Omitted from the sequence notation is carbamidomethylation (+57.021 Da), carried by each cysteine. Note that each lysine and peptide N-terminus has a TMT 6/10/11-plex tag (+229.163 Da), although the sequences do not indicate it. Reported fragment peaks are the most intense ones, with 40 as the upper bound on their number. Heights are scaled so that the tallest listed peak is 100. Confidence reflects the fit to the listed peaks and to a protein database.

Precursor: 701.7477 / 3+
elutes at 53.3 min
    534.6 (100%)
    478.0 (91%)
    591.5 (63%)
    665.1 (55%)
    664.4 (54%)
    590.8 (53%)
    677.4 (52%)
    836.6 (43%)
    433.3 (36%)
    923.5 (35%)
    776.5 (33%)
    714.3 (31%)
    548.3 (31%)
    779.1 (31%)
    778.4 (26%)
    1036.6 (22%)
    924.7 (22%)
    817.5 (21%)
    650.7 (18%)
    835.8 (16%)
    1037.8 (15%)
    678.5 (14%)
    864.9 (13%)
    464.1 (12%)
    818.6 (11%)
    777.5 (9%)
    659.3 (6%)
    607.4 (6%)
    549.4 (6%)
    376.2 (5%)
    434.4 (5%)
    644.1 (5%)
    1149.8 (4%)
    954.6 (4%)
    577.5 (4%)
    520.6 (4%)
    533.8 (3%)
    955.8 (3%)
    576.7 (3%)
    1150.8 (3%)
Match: TLYPLHILFVEDGK
Chance of being right: 0.99
Modified residues: only the fixed ones
Molecular formula: C95[13C]8H161N19[15N]2O25
Calculated mass: 2102.2182 Da
Explained intensity: 75%
Cleavages seen: 10 of 13
Organism: Homo sapiens
Observed mass: 2102.221 Da
Fragment assignments:
    534.6 (100%) (b7(2+))
    478.0 (91%) (b6(2+))
    591.5 (63%) (?)
    665.1 (55%) (?)
    664.4 (54%) (b9(2+))
    590.8 (53%) (b8(2+))
    677.4 (52%) (y4)
    836.6 (43%) (?)
    433.3 (36%) (y2)
    923.5 (35%) (y6)
    776.5 (33%) (y5)
    714.3 (31%) (b10(2+))
    548.3 (31%) (y3)
    779.1 (31%) (?)
    778.4 (26%) (b11(2+))
    1036.6 (22%) (y7)
    924.7 (22%) (y6 iso1)
    817.5 (21%) (b5)
    650.7 (18%) (?)
    835.8 (16%) (b12(2+))
    1037.8 (15%) (y7 iso1)
    678.5 (14%) (y4 iso1)
    864.9 (13%) (b13(2+))
    464.1 (12%) (?)
    818.6 (11%) (b5 iso1)
    777.5 (9%) (y5 iso1)
    659.3 (6%) (y4-18)
    607.4 (6%) (b3)
    549.4 (6%) (y3 iso1)
    376.2 (5%) (y1)
    434.4 (5%) (y2 iso1)
    644.1 (5%) (y9(2+))
    1149.8 (4%) (y8)
    954.6 (4%) (b6)
    577.5 (4%) (?)
    520.6 (4%) (?)
    533.8 (3%) (?)
    955.8 (3%) (?)
    576.7 (3%) (?)
    1150.8 (3%) (y8 iso1)

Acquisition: The sample under study is from Homo sapiens. The sample: material: cell line lysate. Enzymatic digestion was performed using trypsin. Which instrument and fragmentation? Orbitrap Fusion and CID. Fragment tolerance: 0.5 m/z.